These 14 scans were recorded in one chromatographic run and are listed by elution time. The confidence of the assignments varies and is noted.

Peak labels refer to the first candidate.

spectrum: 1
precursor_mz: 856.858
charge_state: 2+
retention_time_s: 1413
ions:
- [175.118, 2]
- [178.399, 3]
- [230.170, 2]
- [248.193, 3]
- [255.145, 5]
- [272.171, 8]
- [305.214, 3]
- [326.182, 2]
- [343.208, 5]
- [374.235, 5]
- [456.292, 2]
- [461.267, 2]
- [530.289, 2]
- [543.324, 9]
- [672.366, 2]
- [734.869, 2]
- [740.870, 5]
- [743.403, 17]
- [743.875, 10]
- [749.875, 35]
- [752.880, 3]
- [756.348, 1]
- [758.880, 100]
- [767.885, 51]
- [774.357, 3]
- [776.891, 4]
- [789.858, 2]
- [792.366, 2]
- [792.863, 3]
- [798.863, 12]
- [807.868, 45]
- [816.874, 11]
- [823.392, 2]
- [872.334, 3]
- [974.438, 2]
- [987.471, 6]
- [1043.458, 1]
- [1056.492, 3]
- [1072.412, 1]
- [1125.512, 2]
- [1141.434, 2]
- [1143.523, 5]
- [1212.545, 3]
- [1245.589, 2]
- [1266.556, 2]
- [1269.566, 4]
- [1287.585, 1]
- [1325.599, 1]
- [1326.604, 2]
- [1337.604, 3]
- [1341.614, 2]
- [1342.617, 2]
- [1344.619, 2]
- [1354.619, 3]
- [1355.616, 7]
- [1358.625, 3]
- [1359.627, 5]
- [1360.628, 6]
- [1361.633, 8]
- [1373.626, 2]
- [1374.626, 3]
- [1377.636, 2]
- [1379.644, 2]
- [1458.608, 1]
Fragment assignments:
y1 175.118
y2 272.171
y3 343.208
y4 456.292
y5 543.324
y6 672.366
y7 743.403
y9 987.471
y2-17 255.145
y3-17 326.182
y10-98 1056.492
y11-98 1143.523
b2-98 461.267
b5-98 872.334
b7-98 1072.412
prec-98^2+ 807.868
intact tag 305.214
Top hit: (+304.21)-S(+79.97)SS(+79.97)EDAESLAPR 98%
From protein: La-related protein 7 (LARP7, Q4G0J3)
Stretches of unproven order: S1-S3, E4-D5

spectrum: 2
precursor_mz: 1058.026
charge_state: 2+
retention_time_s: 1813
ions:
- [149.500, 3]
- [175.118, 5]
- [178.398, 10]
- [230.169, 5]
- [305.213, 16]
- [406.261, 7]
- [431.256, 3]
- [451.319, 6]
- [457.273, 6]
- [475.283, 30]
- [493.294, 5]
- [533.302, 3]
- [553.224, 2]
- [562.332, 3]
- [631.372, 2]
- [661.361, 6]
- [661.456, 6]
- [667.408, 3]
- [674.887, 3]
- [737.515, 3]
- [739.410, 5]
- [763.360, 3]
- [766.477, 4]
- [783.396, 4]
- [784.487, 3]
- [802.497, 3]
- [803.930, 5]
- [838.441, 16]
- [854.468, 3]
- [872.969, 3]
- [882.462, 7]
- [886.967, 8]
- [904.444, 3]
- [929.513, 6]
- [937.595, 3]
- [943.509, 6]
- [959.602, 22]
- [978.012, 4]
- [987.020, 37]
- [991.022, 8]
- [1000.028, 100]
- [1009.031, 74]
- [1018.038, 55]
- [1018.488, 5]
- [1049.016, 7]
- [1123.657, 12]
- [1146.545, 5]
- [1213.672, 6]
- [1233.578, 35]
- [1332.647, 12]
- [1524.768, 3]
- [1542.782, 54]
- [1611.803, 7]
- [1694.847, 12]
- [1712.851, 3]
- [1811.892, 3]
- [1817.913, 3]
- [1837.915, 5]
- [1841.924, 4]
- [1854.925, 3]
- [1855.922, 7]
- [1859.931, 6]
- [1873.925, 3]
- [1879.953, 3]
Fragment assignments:
y1 175.118
y5 533.302
y6 661.361
y8 904.444
y9 1018.488
y10 1146.545
y11 1233.578
y12 1332.647
y14 1542.782
b1 406.261
b4 783.396
b5 882.462
y14-18 1524.768
y15-98 1611.803
b2-98 475.283
b5-98 784.487
a5 854.468
prec-98^2+ 1009.031
prec-18^2+ 1049.016
intact tag 305.213
Top hit: (+304.21)-TS(+79.97)PLVSQNNEQGSTLR 99%
From protein: Probable JmjC domain-containing histone demethylation protein 2C (JMJD1C, Q15652)
Stretches of unproven order: P3-L4, N9-E10, G12-L15

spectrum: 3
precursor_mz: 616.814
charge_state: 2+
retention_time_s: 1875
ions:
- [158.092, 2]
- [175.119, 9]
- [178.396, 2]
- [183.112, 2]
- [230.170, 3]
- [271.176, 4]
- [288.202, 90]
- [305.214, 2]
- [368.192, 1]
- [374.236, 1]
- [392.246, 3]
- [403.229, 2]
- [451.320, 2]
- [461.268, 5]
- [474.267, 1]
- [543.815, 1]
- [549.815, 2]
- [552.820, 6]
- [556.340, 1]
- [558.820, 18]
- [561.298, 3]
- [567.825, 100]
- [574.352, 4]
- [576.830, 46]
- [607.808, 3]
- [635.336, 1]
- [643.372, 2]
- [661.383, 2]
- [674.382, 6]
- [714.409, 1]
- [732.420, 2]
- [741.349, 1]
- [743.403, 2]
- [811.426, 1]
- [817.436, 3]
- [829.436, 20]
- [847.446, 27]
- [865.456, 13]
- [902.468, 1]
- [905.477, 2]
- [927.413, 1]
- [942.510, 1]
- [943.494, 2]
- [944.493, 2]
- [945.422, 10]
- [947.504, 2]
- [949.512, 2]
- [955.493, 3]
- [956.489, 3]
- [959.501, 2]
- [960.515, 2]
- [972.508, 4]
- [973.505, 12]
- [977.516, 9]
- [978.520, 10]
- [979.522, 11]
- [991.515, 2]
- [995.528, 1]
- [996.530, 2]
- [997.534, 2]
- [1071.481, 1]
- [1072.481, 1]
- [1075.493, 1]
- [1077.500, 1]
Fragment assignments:
y1 175.119
y2 288.202
y3 403.229
y4 474.267
y5 561.298
y6 674.382
b1 392.246
b6 945.422
y1-17 158.092
y2-17 271.176
y7-98 743.403
b2-98 461.268
b3-98 574.352
b4-98 661.383
b4-18 741.349
b5-98 732.420
b6-98 847.446
b6-18 927.413
prec-98^2+ 567.825
prec-18^2+ 607.808
intact tag 305.214
Top hit: (+304.21)-SS(+79.97)LSADLR 95%
From protein: Microtubule organization protein AKNA (AKNA, Q7Z591)
Stretches of unproven order: none

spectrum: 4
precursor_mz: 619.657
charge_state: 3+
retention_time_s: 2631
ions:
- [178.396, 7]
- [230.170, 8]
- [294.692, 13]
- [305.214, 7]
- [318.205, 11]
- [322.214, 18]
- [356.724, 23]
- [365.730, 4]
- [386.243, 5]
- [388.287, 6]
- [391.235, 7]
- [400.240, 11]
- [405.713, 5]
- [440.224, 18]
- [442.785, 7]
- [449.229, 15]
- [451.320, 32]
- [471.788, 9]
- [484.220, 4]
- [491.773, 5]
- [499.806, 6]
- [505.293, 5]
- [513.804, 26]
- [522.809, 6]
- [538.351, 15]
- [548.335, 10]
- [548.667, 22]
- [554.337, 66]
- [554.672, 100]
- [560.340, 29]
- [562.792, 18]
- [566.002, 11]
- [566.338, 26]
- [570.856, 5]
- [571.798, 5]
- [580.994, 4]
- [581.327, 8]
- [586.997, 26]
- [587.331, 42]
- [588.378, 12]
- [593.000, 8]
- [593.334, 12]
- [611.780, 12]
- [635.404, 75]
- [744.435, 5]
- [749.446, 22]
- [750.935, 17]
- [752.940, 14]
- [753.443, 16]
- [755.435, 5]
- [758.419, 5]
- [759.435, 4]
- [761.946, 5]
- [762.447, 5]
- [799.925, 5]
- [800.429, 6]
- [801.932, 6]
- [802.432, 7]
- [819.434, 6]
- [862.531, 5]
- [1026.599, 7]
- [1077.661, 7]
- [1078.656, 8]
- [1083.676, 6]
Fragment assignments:
y1 451.320
y2 538.351
y3 635.404
y3^2+ 318.205
y4 749.446
y5 862.531
b7^2+ 611.780
b3-98^2+ 322.214
b4-98^2+ 365.730
b4-18^2+ 405.713
b5-98^2+ 449.229
b7-98^2+ 562.792
prec-98^3+ 586.997
intact tag 305.214
prec-98^3+ M+1 587.331
Top hit: (+304.21)-RLS(+79.97)SS(+79.97)LNPSK(+304.21) 55%; or (+304.21)-RLS(+79.97)S(+79.97)SLNPSK(+304.21) 35%
The site of the modification is ambiguous.
From protein: Serine/threonine-protein kinase ATR (ATR, Q13535)

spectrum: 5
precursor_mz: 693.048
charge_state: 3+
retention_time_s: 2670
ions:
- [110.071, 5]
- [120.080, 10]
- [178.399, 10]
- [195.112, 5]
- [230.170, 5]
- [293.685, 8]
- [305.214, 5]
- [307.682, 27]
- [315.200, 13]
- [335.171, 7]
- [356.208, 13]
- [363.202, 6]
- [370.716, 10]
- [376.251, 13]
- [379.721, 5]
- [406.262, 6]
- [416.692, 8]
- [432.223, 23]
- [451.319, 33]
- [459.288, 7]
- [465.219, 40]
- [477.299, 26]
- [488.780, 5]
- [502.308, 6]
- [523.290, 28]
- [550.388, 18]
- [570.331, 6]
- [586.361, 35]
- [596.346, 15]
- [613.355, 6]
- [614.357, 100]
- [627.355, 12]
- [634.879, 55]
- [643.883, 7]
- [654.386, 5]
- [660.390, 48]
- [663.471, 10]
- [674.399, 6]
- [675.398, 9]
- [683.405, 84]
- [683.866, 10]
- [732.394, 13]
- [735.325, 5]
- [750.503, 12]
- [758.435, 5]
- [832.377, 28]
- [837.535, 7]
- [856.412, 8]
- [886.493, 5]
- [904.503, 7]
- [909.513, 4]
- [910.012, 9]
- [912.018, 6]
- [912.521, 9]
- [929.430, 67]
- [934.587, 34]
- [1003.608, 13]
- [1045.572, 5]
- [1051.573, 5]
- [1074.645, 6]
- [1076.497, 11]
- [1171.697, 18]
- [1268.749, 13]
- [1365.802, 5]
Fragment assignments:
y1 451.319
y2 550.388
y3 663.471
y4 750.503
y5 837.535
y6 934.587
y10^2+ 683.866
y11^2+ 732.394
b1 376.251
b2 477.299
b3 614.357
b3^2+ 307.682
b4^2+ 356.208
b7^2+ 488.780
y7-98 1003.608
y7-98^2+ 502.308
y8-98 1074.645
y9-98 1171.697
y10-98 1268.749
y10-98^2+ 634.879
y11-98 1365.802
y11-98^2+ 683.405
b2-18 459.288
b3-18 596.346
b8-98 1045.572
b8-98^2+ 523.290
a3 586.361
prec-98^3+ 660.390
PP internal 195.112
PPPA internal 363.202
Imm-H 110.071
intact tag 305.214
Top hit: (+304.21)-ATHPPPAS(+79.97)PSSLVK(+304.21) 99%
From protein: Regulator of G-protein signaling 14 (RGS14, O43566)
Stretches of unproven order: P5-A7

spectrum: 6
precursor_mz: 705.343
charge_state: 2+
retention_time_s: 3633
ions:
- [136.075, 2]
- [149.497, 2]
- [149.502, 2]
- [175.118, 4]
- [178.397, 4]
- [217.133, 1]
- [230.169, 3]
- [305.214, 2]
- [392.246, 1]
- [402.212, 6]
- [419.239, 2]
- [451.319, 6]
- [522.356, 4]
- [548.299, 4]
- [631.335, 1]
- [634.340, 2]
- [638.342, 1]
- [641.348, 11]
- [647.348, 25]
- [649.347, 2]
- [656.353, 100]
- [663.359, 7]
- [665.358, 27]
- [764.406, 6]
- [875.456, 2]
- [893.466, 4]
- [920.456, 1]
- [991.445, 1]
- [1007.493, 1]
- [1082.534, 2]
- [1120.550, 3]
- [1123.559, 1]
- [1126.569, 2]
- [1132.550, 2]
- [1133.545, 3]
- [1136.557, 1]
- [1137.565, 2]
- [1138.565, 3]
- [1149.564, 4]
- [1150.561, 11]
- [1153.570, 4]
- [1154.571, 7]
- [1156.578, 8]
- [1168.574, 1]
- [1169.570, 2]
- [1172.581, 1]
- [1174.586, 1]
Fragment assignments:
y1 175.118
y3 419.239
y5 663.359
y6 764.406
b1 392.246
b6 991.445
y3-17 402.212
y8-98 920.456
b3-98 548.299
b4-98 649.347
b6-98 893.466
prec-98^2+ 656.353
intact tag 305.214
Top hit: (+304.21)-SSS(+79.97)TPFPFR 65%; or (+304.21)-SS(+79.97)STPFPFR 30%
The site of the modification is ambiguous.
From protein: ATPase PAAT (PAAT, Q9H8K7)

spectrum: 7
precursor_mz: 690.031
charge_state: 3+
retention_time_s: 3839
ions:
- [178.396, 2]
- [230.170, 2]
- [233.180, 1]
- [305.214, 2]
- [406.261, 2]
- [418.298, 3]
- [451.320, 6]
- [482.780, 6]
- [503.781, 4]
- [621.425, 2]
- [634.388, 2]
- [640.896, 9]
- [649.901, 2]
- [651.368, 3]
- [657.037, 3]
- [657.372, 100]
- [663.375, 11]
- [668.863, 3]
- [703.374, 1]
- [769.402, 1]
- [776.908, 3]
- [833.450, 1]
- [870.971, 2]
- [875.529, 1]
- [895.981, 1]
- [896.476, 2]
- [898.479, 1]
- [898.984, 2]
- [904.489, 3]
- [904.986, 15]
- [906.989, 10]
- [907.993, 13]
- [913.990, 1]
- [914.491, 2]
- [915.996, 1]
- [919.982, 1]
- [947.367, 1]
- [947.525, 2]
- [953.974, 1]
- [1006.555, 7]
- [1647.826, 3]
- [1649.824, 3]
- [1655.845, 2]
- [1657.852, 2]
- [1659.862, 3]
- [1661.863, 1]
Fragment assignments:
y1 451.320
y6 1006.555
y6^2+ 503.781
y9^2+ 668.863
b1 418.298
y10-98^2+ 703.374
y11-98^2+ 776.908
b3-98 634.388
b6-98^2+ 482.780
prec-98^3+ 657.372
intact tag 305.214
Top hit: (+304.21)-LFS(+79.97)SSRPPTEMK(+304.21) 85%; or something else 15%
From protein: Inositol hexakisphosphate and diphosphoinositol-pentakisphosphate kinase 1 (PPIP5K1, Q6PFW1)
Stretches of unproven order: F2-S3, S4-R6, P7-M11

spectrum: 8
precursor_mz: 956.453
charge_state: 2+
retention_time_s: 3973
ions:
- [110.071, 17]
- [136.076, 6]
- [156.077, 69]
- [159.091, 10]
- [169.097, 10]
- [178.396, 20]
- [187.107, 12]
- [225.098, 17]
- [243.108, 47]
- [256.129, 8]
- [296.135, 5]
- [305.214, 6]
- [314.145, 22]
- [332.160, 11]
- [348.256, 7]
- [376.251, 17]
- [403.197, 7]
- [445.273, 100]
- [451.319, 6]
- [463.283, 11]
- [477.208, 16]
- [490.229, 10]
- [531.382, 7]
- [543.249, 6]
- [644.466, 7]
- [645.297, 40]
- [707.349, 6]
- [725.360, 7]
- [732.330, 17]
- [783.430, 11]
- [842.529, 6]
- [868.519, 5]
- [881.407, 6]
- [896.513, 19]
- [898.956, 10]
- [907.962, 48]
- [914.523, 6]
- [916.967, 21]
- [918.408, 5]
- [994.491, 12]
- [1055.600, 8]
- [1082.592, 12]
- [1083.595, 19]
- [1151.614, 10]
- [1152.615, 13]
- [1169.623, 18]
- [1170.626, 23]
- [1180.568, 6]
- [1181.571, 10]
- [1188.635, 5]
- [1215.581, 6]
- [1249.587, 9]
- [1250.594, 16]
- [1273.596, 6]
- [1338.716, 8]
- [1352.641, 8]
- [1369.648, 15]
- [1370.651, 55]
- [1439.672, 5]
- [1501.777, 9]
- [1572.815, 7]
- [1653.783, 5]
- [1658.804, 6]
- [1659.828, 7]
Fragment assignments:
y1 156.077
y2 243.108
y3 314.145
y4 477.208
y6 645.297
y7 732.330
y8 918.408
y13 1369.648
b1 376.251
b2 543.249
b6 881.407
b7 994.491
b8 1180.568
y2-18 225.098
y3-18 296.135
b2-98 445.273
b6-98 783.430
b7-98 896.513
b8-98 1082.592
b9-98 1169.623
b9-18 1249.587
a1 348.256
PA internal 169.097
SPA internal 256.129
PAY internal 332.160
PAYA internal 403.197
PAYAS internal 490.229
Imm-H 110.071
Imm-Y 136.076
Imm-W 159.091
intact tag 305.214
b9-98 M+1 1170.626
Top hit: (+304.21)-AS(+79.97)PPSGLWSPAYASH 99%
From protein: Nuclear pore membrane glycoprotein 210 (NUP210, Q8TEM1)
Stretches of unproven order: P3-G6, P10-A11

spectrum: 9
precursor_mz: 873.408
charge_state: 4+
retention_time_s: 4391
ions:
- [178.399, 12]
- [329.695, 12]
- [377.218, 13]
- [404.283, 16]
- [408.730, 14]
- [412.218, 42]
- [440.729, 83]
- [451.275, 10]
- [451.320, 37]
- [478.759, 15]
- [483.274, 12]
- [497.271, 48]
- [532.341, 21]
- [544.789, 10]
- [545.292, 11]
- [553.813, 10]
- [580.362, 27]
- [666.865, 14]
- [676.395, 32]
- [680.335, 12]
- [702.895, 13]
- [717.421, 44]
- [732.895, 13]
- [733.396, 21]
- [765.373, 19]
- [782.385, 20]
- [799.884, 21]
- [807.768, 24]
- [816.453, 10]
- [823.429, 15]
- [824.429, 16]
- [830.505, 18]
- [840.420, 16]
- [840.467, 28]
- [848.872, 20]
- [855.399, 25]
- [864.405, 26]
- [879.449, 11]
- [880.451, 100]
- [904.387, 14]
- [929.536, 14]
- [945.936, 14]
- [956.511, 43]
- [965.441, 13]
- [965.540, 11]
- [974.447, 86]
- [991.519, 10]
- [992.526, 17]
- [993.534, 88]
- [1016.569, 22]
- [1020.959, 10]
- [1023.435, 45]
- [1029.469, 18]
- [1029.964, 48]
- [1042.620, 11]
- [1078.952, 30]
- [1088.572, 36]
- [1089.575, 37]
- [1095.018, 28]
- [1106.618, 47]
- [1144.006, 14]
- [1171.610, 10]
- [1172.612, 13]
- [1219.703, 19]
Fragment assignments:
y1 451.320
y2 580.362
y3 717.421
y4 830.505
y6 1016.569
b1 404.283
b2 532.341
b4 676.395
b5 823.429
b6 880.451
b7 993.534
b8 1106.618
b9 1219.703
y11-98^2+ 765.373
y12-98^2+ 848.872
y15-98^2+ 1023.435
y17-98^2+ 1144.006
b6-64 816.453
b7-64 929.536
b8-64 1042.620
a7 965.540
Top hit: (+304.21)-VQSGM(+15.99)GLILQGYES(+79.97)GS(+79.97)EEEGEIHEK(+304.21) 98%
From protein: Serine/threonine-protein kinase PRP4 homolog (PRP4K, Q13523)
Stretches of unproven order: S3-G4, Q10-E19, G20-E21

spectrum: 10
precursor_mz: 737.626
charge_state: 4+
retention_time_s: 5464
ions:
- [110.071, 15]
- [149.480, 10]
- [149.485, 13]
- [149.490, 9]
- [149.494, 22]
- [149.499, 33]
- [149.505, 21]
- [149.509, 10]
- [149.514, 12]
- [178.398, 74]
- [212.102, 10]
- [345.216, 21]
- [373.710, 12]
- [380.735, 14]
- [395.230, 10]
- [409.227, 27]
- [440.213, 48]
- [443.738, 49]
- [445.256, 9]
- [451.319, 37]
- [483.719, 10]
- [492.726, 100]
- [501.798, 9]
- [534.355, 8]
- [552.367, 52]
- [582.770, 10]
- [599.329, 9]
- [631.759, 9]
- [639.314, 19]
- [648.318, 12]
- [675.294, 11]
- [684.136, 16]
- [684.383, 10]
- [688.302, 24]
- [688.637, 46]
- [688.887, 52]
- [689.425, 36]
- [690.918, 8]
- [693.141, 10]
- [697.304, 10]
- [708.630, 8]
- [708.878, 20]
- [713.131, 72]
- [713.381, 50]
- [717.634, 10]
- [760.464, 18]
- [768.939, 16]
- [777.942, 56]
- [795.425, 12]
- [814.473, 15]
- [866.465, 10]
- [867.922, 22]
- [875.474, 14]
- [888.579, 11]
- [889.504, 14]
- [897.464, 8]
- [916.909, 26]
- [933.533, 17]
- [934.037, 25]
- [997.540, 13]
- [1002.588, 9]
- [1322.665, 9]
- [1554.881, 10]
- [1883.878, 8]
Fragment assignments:
y1 451.319
y2 552.367
y3 689.425
y3^2+ 345.216
y4 760.464
y4^2+ 380.735
y5 889.504
y5^2+ 445.256
y6 1002.588
y6^2+ 501.798
y11 1554.881
y11^2+ 777.942
y14^2+ 933.533
b9^2+ 697.304
b13^2+ 916.909
y2-18 534.355
y11-18^2+ 768.939
b4-98^2+ 373.710
b5-98^2+ 409.227
b6-98^2+ 492.726
b8-18^2+ 631.759
b9-98^2+ 648.318
b9-18^2+ 688.302
b13-98^2+ 867.922
prec-98^4+ 713.131
PN internal 212.102
PNLD internal 440.213
Imm-H 110.071
prec-98^4+ M+1 713.381
y14^2+ M+1 934.037
Top hit: (+304.21)-SRES(+79.97)AS(+79.97)PTIPNLDLLEAHTK(+304.21) 65%; or (+304.21)-S(+79.97)RESAS(+79.97)PTIPNLDLLEAHTK(+304.21) 35%
The site of the modification is ambiguous.
From protein: Lysine-specific demethylase PHF2 (PHF2, O75151)

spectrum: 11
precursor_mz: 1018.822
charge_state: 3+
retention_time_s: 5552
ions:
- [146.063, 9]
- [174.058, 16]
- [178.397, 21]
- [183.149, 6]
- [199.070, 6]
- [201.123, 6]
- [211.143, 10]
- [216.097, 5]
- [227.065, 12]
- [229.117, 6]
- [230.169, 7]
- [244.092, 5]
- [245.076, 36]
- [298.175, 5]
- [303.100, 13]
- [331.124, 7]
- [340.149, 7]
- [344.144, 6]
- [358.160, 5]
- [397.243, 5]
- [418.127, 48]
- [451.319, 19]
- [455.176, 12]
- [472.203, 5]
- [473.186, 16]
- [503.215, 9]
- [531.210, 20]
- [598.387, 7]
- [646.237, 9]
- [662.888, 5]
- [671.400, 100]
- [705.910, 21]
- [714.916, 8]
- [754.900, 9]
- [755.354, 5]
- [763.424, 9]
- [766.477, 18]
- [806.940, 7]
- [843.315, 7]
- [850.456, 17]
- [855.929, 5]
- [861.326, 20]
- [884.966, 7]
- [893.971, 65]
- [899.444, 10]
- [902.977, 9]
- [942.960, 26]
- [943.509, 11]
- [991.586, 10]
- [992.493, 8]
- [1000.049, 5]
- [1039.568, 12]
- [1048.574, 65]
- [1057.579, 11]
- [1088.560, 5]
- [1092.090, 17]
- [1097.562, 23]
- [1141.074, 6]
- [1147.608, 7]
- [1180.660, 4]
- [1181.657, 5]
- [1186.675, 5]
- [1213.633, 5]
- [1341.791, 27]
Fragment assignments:
y1 451.319
y2 598.387
y4 766.477
y6 991.586
y9 1341.791
y9^2+ 671.400
y10^2+ 754.900
y12^2+ 855.929
y13^2+ 899.444
y14^2+ 942.960
y15^2+ 992.493
y17^2+ 1097.562
y18^2+ 1141.074
b1 174.058
b2 303.100
b3 418.127
b4 531.210
b5 646.237
b7 861.326
y9-17^2+ 662.888
y10-98^2+ 705.910
y11-98^2+ 763.424
y12-98^2+ 806.940
y13-98^2+ 850.456
y14-98^2+ 893.971
y15-98^2+ 943.509
y16-98^2+ 1000.049
y17-98^2+ 1048.574
y17-18^2+ 1088.560
y18-98^2+ 1092.090
y20-98^2+ 1213.633
b7-18 843.315
a1 146.063
a4 503.215
PL-28 internal 183.149
DL-28 internal 201.123
PL internal 211.143
QS internal 216.097
ED-18 internal 227.065
DL internal 229.117
DQ internal 244.092
ED internal 245.076
SPL internal 298.175
DQS internal 331.124
EDL-18 internal 340.149
DLD internal 344.144
EDL internal 358.160
SPLV internal 397.243
DLDQ internal 472.203
EDLD internal 473.186
Top hit: (+42.01)-MEDLDQSPLVSSSDS(+79.97)PPRPQPAFK(+304.21) 99%
From protein: Reticulon-4 (RTN4, Q9NQC3)
Stretches of unproven order: P8-L9, S13-D14, P16-R18, P19-Q20, P21-A22

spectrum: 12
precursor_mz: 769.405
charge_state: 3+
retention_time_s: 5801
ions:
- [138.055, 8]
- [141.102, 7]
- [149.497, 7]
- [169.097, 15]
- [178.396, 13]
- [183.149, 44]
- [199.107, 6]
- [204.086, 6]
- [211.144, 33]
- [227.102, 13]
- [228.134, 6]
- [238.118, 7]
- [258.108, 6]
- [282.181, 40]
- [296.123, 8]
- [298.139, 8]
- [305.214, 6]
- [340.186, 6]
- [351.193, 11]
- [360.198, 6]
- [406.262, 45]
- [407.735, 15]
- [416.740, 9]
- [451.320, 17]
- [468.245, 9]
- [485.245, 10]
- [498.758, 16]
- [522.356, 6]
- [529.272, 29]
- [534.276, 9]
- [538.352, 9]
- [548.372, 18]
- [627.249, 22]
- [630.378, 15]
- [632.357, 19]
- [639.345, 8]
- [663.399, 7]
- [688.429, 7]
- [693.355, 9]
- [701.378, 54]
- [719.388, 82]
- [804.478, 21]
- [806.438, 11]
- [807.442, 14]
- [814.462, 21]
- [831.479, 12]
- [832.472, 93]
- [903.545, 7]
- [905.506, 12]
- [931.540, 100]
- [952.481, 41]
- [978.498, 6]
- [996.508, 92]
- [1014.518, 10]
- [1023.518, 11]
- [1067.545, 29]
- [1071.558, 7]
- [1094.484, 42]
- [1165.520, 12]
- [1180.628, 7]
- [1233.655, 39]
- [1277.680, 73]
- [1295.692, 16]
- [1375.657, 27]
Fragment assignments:
y5 627.249
y9 1094.484
y10 1165.520
y12 1375.657
b1 406.262
b3 632.357
b4 719.388
b5 832.472
b6 931.540
y5-98 529.272
y9-98 996.508
y9-98^2+ 498.758
y10-98 1067.545
y10-98^2+ 534.276
y11-98 1180.628
y12-98 1277.680
y12-98^2+ 639.345
b4-18 701.378
b5-18 814.462
a5 804.478
a6 903.545
AP-28 internal 141.102
AP internal 169.097
PI-28 internal 183.149
PE-28 internal 199.107
PI internal 211.144
PE internal 227.102
PIA internal 282.181
APE internal 298.139
PEL internal 340.186
PELQ internal 468.245
intact tag 305.214
Top hit: (+304.21)-TPESIVPIAPELQPSTS(+79.97)R 45%; or (+304.21)-TPESIVPIAPELQPS(+79.97)TSR 35%; or (+304.21)-TPESIVPIAPELQPST(+79.97)SR 20%
The site of the modification is ambiguous.
From protein: Mediator of DNA damage checkpoint protein 1 (MDC1, Q14676)

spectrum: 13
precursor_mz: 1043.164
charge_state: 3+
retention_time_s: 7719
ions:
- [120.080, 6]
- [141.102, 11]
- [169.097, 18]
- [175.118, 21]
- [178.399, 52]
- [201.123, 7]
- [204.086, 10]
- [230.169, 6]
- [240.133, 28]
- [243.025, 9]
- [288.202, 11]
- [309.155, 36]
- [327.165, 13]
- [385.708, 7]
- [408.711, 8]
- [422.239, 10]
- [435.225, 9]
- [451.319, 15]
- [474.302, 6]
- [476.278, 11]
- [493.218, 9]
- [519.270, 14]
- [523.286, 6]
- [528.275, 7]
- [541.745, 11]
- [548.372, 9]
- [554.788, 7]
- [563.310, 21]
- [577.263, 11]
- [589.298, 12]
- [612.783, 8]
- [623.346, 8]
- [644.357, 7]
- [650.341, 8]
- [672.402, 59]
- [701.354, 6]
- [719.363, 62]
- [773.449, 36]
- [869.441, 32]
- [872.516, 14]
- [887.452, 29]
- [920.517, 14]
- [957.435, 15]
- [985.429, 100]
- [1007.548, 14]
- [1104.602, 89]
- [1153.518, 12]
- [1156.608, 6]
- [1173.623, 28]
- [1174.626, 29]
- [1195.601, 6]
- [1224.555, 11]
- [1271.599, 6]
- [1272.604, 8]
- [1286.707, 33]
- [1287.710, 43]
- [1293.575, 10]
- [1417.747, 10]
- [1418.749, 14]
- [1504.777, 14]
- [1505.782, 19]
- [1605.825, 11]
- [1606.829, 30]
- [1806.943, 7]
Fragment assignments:
y1 175.118
y2 288.202
y4 474.302
y6 672.402
y7 773.449
y8 920.517
y9 1007.548
y10 1104.602
y11 1271.599
b2 476.278
b3 563.310
b4 650.341
b7 985.429
b9 1153.518
b10 1224.555
y11-98 1173.623
y12-98 1286.707
y13-98 1417.747
y14-98 1504.777
y15-98 1605.825
b5-98 719.363
b7-98 887.452
b11-18 1293.575
a7 957.435
PA-28 internal 141.102
PA internal 169.097
SI internal 201.123
APA internal 240.133
PAAS internal 327.165
Imm-F 120.080
y11-98 M+1 1174.626
y11 M+1 1272.604
y12-98 M+1 1287.710
y13-98 M+1 1418.749
y14-98 M+1 1505.782
Top hit: (+304.21)-GNSSS(+79.97)PAPAASITSMLS(+79.97)PSFTPTSVIR 98%
From protein: Eukaryotic translation initiation factor 4E transporter (EIF4ENIF1, Q9NRA8)
Stretches of unproven order: G1-N2, S5-A7, P8-A9, S11-L16, P22-T23, S24-V25

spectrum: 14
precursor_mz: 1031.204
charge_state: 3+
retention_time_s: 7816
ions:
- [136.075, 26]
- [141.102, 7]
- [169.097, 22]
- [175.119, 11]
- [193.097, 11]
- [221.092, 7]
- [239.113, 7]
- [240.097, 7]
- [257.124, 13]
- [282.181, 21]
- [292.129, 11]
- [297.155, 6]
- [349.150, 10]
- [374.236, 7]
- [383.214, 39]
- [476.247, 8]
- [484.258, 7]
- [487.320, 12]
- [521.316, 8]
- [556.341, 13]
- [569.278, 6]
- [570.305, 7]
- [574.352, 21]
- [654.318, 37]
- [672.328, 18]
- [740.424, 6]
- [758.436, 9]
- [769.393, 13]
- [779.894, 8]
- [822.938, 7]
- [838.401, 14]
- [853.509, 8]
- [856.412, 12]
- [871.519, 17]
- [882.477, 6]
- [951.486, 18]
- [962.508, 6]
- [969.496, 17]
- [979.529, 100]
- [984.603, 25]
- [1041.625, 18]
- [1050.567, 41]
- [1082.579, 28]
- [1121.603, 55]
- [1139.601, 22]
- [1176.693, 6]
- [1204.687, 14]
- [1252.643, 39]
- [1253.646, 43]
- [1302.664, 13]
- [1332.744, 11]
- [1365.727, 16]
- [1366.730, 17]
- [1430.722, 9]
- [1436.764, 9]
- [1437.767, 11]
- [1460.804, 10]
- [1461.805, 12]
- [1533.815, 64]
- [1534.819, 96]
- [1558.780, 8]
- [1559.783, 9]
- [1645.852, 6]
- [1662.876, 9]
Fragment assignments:
y1 175.119
y3 383.214
y5 569.278
y8 882.477
y9 979.529
y10 1050.567
y11 1121.603
y12 1252.643
y13 1365.727
y14 1436.764
y15 1533.815
b3 672.328
b5 856.412
b6 969.496
b7 1082.579
b8 1139.601
b9 1302.664
b10 1430.722
b11 1558.780
y9-17 962.508
b2-98 487.320
b3-98 574.352
b3-18 654.318
b5-98 758.436
b5-18 838.401
b6-98 871.519
b6-18 951.486
b7-98 984.603
b8-98 1041.625
b9-98 1204.687
b10-98 1332.744
b11-98 1460.804
PA-28 internal 141.102
PA internal 169.097
GY-28 internal 193.097
GY internal 221.092
QQ internal 257.124
PAL internal 282.181
YQ internal 292.129
QPA internal 297.155
GYQ internal 349.150
PALMA internal 484.258
Imm-Y 136.075
y12 M+1 1253.646
y13 M+1 1366.730
y14 M+1 1437.767
b11-98 M+1 1461.805
y15 M+1 1534.819
b11 M+1 1559.783
Top hit: (+304.21)-S(+79.97)LSPSLLGYQQPALMAAPLSLADAHR 95%
From protein: Nuclear factor of activated T-cells, cytoplasmic 2 (NFATC2, Q13469)
Stretches of unproven order: S1-S3, P4-S5, L19-L21, A22-D23, A24-H25

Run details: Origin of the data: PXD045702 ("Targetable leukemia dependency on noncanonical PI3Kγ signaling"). The biological material was derived from Homo sapiens. Sample details: extract: phosphopeptide enrichment (Fe-NTA). Proteolysis was carried out with trypsin. Instrument: Orbitrap Fusion Lumos, HCD.